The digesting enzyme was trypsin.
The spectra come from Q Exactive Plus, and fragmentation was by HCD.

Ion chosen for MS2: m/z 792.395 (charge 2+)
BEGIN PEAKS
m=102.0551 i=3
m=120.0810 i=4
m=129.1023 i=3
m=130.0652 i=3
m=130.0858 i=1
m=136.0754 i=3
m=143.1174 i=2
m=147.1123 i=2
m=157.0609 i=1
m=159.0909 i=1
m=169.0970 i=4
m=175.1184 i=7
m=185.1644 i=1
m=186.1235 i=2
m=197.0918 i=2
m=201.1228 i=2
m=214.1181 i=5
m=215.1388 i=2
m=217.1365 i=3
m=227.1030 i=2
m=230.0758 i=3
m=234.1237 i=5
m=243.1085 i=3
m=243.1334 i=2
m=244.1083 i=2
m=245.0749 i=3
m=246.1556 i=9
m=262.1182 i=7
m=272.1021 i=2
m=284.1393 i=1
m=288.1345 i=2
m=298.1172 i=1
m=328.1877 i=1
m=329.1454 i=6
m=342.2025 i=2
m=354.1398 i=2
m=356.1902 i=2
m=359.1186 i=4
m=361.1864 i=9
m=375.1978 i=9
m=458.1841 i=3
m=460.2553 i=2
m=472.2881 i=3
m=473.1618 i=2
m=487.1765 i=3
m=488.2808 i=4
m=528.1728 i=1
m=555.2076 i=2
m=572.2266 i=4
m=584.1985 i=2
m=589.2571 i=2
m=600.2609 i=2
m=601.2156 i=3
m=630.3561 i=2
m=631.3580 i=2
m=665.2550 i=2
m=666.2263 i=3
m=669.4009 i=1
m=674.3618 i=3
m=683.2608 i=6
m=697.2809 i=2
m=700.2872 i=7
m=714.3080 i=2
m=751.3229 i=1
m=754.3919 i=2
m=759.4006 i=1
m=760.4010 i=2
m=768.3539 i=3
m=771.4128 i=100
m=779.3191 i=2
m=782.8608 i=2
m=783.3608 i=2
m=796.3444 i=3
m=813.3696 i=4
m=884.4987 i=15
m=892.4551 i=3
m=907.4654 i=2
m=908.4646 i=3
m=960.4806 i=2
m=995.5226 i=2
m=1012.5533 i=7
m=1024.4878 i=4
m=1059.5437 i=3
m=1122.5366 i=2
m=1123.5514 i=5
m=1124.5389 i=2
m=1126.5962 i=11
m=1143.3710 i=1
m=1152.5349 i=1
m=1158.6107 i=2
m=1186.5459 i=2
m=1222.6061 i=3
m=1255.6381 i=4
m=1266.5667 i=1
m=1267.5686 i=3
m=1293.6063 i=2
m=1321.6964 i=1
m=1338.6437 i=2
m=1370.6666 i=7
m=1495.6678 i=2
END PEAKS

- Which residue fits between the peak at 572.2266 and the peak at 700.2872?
  The spacing of 128.0606 matches glutamine (Q), whose residue mass is 128.0586.

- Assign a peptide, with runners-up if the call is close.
  VNDENQIPWIEAR 99%

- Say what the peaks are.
  immonium E 102.0551; immonium W 159.0909; y1 175.1184; a2 186.1235; b2-NH3 197.0918; b2 214.1181; int IE-CO 215.1388; int ND 230.0758; int NQ 243.1085; int IE 243.1334; int DE 245.0749; y2 246.1556; int PW 284.1393; b3 329.1454; int NQI 356.1902; int NDE 359.1186; y3 375.1978; b4 458.1841; int NDEN 473.1618; int DENQ 487.1765; y4 488.2808; b5-NH3 555.2076; b5 572.2266; y5 674.3618; b6-NH3 683.2608; b6 700.2872; y6-NH3 754.3919; y6 771.4128; b7-NH3 796.3444; b7 813.3696; y7 884.4987; y8-NH3 995.5226; y8 1012.5533; y9 1126.5962; y10 1255.6381; y11 1370.6666